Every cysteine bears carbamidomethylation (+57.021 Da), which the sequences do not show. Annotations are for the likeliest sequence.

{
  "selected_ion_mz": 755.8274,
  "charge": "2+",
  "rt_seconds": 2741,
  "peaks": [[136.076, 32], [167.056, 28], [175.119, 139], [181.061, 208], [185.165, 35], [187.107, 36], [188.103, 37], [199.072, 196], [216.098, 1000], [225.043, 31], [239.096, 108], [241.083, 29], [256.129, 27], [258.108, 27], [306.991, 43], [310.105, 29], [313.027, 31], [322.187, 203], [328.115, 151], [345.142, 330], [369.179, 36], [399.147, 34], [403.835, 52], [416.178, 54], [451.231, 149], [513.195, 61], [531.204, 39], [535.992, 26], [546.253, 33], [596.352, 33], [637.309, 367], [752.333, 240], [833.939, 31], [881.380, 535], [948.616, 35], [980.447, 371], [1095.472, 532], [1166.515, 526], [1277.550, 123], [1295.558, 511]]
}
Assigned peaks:
y1 +R 175.12
y2 +F 322.19
y3 +E 451.23
y4 +W 637.31
y5 +D 752.33
y6 +Q[Deamidated] 881.38
y7 +V 980.45
y8 +D 1095.47
y9 +A 1166.52
y10 +E 1295.56
b2 +SQ 216.10
b3 +E 345.14
b4 +A 416.18
b5 +D 531.20
y10-H2O 1277.55
b2-NH3 199.07
b3-NH3 328.12
b4-NH3 399.15
b5-H2O 513.20
a2 188.10
internal QE 258.11
Possible peptides:
  SQEADVQ[Deamidated]DWEFR [secure, 99%]
Modifications: deamidation on Q7
Theoretical neutral mass: 1509.6372 Da
Source protein: 182 kDa tankyrase-1-binding protein (TNKS1BP1, Q9C0C2)
Residues: 836-847
Protein's organism: Homo sapiens
Precursor neutral mass: 1509.640 Da
Residues the ladder does not order: S1-Q2

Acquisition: Species of origin: Homo sapiens. Protein digestion was performed with trypsin. Fragmentation = HCD.